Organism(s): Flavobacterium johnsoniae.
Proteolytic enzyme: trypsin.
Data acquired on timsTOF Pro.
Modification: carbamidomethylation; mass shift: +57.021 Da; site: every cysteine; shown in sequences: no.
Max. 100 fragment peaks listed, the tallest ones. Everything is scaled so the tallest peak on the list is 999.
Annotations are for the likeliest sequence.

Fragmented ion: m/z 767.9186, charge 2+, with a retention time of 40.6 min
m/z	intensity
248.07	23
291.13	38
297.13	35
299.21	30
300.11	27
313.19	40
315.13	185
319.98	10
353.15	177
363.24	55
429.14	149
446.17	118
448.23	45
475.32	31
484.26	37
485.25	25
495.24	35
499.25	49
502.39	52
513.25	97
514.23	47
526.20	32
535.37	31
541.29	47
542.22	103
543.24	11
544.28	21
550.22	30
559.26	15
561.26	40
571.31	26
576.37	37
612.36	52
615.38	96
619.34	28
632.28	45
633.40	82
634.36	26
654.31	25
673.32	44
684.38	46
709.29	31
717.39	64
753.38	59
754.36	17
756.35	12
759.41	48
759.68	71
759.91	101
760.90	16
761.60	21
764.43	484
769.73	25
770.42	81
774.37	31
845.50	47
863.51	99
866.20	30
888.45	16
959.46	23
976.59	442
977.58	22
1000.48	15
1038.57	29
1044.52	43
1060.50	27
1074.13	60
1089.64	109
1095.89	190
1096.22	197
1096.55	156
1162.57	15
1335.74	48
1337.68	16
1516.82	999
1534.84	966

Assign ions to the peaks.
315.13 → b3
429.14 → b4-NH3
446.17 → b4
475.32 → y4
542.22 → b5-NH3
559.26 → b5
576.37 → y5
615.38 → y6-H2O
633.40 → y6
753.38 → b7-H2O
759.41 → parent-NH3++
764.43 → y7
845.50 → y8-H2O
863.51 → y8
959.46 → b9
976.59 → y9
1060.50 → b10
1335.74 → y12

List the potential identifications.
QADMLLVMGTISKK
Confidence: 0.99

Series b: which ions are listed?
b3, b4, b5, b9 and b10.

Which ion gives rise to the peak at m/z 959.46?
It is b9 at m/z 959.46: the first 9 residues (QADMLLVMG), charge 1+.